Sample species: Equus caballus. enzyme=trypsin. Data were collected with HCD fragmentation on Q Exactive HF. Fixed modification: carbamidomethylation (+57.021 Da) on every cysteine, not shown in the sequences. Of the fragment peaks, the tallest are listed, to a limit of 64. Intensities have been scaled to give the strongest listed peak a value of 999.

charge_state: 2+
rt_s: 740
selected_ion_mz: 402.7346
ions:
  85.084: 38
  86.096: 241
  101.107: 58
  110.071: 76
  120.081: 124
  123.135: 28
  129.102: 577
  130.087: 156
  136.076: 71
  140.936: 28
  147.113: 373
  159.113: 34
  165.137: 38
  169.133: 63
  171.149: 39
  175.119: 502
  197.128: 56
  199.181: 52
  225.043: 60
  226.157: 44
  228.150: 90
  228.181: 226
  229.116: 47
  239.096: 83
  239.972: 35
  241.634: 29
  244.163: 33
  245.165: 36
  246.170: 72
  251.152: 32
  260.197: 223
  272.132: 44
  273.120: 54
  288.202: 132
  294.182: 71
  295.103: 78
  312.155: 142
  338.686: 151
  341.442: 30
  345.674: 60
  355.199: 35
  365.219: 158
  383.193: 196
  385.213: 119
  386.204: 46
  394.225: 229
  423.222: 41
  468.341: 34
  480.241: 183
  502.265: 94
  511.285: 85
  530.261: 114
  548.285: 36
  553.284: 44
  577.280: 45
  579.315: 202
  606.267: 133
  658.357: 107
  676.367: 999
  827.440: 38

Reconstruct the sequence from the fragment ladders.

The precursor ion (m/z 402.7346, charge 2+) has a neutral mass of 803.455 Da.

y ladder from the C-terminus, baseline water + proton = 19.018:
y1 147.113: +128.095 = K
y2 294.182: +147.069 = F
y3 365.219: +71.037 = A
y4 480.241: +115.022 = D
y5 579.315: +99.074 = V
y6 676.367: +97.052 = P
MH+ - last y ion: 128.09 = K

We read the b series from the N-terminus, starting from a proton (1.007):
b2 226.157: +225.150 = a gap that fits K + P (order open)
b ion 511.285: +285.128 = a gap that fits E + R, or V + W (order open)
b ion 658.357: +147.072 = F
Final b -> MH+ less water: 128.09 = K

The peptide that matches is KPVDAFK, with a calculated mass of 803.454 Da.

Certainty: 99%
Peak assignments: y6 676.37 | y1-H2O 129.10 | y1 147.11 | parent-NH3²⁺ 394.23 | y5 579.32 | PVDA internal 383.19 | y4 480.24 | y3 365.22 | y1-NH3 130.09 | y6²⁺ 338.69 | PVD internal 312.16 | immonium F 120.08 | PVDAF internal 530.26 | b6 658.36 | b5 511.29 | y2 294.18 | PV-CO internal 169.13 | a1 101.11 | PV internal 197.13 | b2 226.16 | b4-NH3 423.22